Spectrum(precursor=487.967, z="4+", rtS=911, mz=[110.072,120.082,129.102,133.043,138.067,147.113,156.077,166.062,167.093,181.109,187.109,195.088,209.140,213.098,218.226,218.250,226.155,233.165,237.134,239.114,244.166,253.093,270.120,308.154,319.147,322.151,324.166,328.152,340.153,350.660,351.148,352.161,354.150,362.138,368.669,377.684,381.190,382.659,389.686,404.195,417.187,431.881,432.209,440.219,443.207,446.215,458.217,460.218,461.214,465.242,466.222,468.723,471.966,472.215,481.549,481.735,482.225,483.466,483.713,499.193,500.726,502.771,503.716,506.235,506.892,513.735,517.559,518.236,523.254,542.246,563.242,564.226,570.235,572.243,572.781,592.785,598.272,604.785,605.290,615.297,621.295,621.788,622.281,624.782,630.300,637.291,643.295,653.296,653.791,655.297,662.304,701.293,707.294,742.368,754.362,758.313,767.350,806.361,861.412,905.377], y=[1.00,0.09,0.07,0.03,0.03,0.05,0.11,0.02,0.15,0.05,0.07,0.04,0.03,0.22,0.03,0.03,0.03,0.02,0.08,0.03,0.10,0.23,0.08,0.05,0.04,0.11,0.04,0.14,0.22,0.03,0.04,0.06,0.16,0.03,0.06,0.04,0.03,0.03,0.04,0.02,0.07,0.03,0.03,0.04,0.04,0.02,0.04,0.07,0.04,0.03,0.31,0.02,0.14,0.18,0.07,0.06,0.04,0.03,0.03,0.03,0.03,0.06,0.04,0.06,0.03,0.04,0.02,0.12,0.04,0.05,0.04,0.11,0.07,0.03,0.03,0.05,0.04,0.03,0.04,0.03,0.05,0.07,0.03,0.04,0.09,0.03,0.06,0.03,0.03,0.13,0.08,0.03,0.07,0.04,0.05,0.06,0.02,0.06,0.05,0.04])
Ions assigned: 110.072 [immonium H], 253.093 [b2], 472.215 [b8(2+)], 354.150 [b6(2+)], 471.966 [precursor-CH4SO(4+)], 564.226 [y4], 244.166 [y2], 120.082 [immonium F], 129.102 [y1-H2O], 621.788 [y10(2+)], 570.235 [b5], 707.294 [b6], 758.313 [y6], 806.361 [b7], 352.161 [b3], 643.295 [b6-CH4SO], 506.235 [b5-CH4SO], 147.113 [y1], 624.782 [b11(2+)], 351.148 [y5(2+)], 324.166 [a3], 513.735 [b9-H2O(2+)], 905.377 [y7], 443.207 [internal HTFG], 563.242 [y9-H2O(2+)], 742.368 [b7-CH4SO], 503.716 [y8(2+)], 483.466 [precursor-H2O(4+)], 226.155 [y2-H2O], 572.243 [y9(2+)], 499.193 [b4], 362.138 [internal DVM[+15.9949]], 701.293 [y5], 133.043 [immonium C(cam)], 483.713 [precursor-NH3(4+)], 404.195 [y3]
Leading candidate: HDVM[+15.9949]AHVHTFGHC[+57.0215]C[+57.0215]PK
Match probability: 0.99
Other possibilities: none
Calculated mass: 1947.8291 Da
Share of listed intensity explained: 46%
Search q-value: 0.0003

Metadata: Source species: Homo sapiens. Proteins were cut into peptides with trypsin. Instrument and fragmentation method: Q Exactive, HCD.